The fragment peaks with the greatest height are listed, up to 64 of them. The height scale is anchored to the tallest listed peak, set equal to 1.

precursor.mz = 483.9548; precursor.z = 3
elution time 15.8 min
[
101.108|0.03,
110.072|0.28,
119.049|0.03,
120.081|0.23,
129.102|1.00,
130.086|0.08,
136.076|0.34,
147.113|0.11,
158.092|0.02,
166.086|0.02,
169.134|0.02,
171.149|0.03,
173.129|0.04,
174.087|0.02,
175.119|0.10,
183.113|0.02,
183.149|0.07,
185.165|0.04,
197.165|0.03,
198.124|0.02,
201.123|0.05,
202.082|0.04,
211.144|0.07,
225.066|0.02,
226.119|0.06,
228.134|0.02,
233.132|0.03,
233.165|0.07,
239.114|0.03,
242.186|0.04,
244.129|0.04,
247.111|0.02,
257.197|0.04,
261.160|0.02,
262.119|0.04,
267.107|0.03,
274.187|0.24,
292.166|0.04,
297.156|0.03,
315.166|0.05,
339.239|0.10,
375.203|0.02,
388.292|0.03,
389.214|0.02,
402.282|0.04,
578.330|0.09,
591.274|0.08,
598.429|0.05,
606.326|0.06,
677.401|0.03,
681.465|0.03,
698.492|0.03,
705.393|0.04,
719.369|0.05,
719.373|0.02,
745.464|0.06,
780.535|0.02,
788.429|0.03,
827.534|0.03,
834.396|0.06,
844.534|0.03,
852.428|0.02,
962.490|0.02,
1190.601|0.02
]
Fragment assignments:
| m/z | ion |
|---|---|
| 101.108 | immonium K |
| 129.102 | y1-H2O |
| 130.086 | y1-NH3 |
| 136.076 | immonium Y |
| 147.113 | y1 |
| 257.197 | y2-H2O |
| 292.166 | b2 |
| 388.292 | y3 |
| 578.330 | a5 |
| 598.429 | y5 |
| 606.326 | b5 |
| 677.401 | a6 |
| 681.465 | y6-CH4SO |
| 705.393 | b6 |
| 745.464 | y6 |
| 780.535 | y7-CH4SO |
| 788.429 | b7-CH4SO |
| 844.534 | y7 |
| 852.428 | b7 |
Best match: YKNSLVM(ox)IPLKK, 99%
Molecular formula: C67H116N16O17S
Calculated mass: 1448.8425 Da
Precursor mass error: +0.0 ppm
Cleavages seen: 6 of 11
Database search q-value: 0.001
From protein: 60S ribosomal protein L13 (PF3D7_0814000, Q8IAX6)
Protein positions: 118-129
Organism: Plasmodium falciparum

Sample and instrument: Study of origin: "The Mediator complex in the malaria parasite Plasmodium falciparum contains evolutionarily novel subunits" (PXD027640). Species of origin: Plasmodium falciparum 3D7. The study asks whether Plasmodium falciparum has a Mediator complex. It identifies interaction partners of the conserved Mediator subunit PfMed31 by co-immunoprecipitation of HA-tagged PfMed31 from parasites, followed by mass spectrometry. Only one pull-down run is deposited. Digestion of the proteins employed trypsin. For these measurements the instrument was Q Exactive.